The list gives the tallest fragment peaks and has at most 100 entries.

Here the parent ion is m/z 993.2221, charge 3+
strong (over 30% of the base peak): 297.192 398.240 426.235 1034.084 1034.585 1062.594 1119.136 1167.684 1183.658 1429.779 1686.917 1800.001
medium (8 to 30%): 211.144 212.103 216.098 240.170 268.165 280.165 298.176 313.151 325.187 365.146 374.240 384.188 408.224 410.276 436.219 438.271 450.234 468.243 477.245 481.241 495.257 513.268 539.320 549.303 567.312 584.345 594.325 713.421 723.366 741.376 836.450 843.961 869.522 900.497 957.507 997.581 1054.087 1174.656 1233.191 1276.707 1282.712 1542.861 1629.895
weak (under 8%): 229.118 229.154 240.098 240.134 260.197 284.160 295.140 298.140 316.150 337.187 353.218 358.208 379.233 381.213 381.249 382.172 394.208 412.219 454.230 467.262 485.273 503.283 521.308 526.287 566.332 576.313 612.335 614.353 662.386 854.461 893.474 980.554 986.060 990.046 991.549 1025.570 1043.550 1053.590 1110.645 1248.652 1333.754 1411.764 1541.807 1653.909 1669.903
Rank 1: TGGPLSVELGPGILGSIFDGIQRPLENIK
Assignment confidence: very high
Calculated monoisotopic mass: 2976.6284 Da
Explained intensity: 77%
Observed mass: 2976.644 Da
Assignments: 211.144 (internal-PL) | 212.103 (internal-GGP) | 216.098 (b3) | 229.118 (internal-VE) | 260.197 (y2) | 268.165 (internal-GPL) | 280.165 (internal-PLS-H2O) | 295.140 (b4-H2O) | 298.140 (internal-SVE-H2O) | 298.176 (internal-PLS) | 313.151 (b4) | 316.150 (internal-SVE) | 325.187 (internal-GGPL) | 374.240 (y3) | 381.249 (internal-PGIL) | 398.240 (a5) | 408.224 (b5-H2O) | 426.235 (b5) | 438.271 (internal-PGILG) | 454.230 (internal-PLEN) | 485.273 (y4-H2O) | 495.257 (b6-H2O) | 503.283 (y4) | 513.268 (b6) | 526.287 (internal-PLSVE) | 567.312 (internal-PLENI) | 584.345 (y10 2+) | 594.325 (b7-H2O) | 612.335 (b7) | 713.421 (y6) | 723.366 (b8-H2O) | 741.376 (b8) | 836.450 (b9-H2O) | 843.961 (y15 2+) | 854.461 (b9) | 869.522 (y7) | 893.474 (b10-H2O) | 900.497 (y16 2+) | 980.554 (y8-NH3) | 997.581 (y8) | 1025.570 (y19-NH3 2+) | 1034.084 (y19 2+) | 1034.585 (y19 2+ M+1) | 1053.590 (y20-H2O 2+) | 1054.087 (y20-NH3 2+) | 1062.594 (y20 2+) | 1119.136 (y21 2+) | 1167.684 (y10) | 1174.656 (y22-H2O 2+) | 1183.658 (y22 2+) | 1233.191 (y23 2+) | 1276.707 (y24 2+) | 1282.712 (y11) | 1411.764 (y12-H2O) | 1429.779 (y12) | 1542.861 (y13) | 1629.895 (y14) | 1669.903 (y15-NH3) | 1686.917 (y15) | 1800.001 (y16)

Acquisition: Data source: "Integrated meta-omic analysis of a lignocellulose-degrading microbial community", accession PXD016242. The digesting enzyme was trypsin. The peptide ions were fragmented by HCD; the mass spectrometer was Q Exactive.